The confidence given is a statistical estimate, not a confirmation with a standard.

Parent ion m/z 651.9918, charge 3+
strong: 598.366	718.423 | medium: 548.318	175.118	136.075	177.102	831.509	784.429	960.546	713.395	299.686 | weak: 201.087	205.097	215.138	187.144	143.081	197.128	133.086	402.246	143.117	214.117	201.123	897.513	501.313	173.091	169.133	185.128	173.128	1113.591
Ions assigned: 175.118 = y1 +R, 402.246 = y3 +VQ, 501.313 = y4 +V, 598.366 = y5 +P, 299.686 = y5 2+, 713.395 = y6 +D, 784.429 = y7 +A, 897.513 = y8 +L, 1113.591 = y10 +SE, 205.097 = b2 +GF, 177.102 = a2, 169.133 = PV-CO internal, 173.091 = TA internal, 185.128 = LA internal, 197.128 = PV internal, 136.075 = Y immonium
Putative peptide: GFETATAYSELADPVVQR
Confidence: very high
Alternative assignments: none in contention
Elemental formula: C86H132N22O30
Calculated mass: 1952.9480 Da
Error: +2.9 ppm
Bonds covered: 9 of 17
Measured neutral mass: 1952.954 Da
Order not shown by the fragments: G1-F2, E3-Y8, S9-E10, V16-Q17

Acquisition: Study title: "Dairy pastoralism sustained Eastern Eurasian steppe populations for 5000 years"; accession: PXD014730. Ancient dental calculus from individuals at archaeological sites in the Eastern Eurasian steppe was analysed by shotgun proteomics to detect dietary milk proteins. The aim was to date the onset of ruminant and horse dairying across about 5000 years. Experimental condition: organism: Homo sapiens (ancient); material: dental calculus; extract: demineralized, SP3 protein extraction. The protease here was trypsin. Measured on Q Exactive.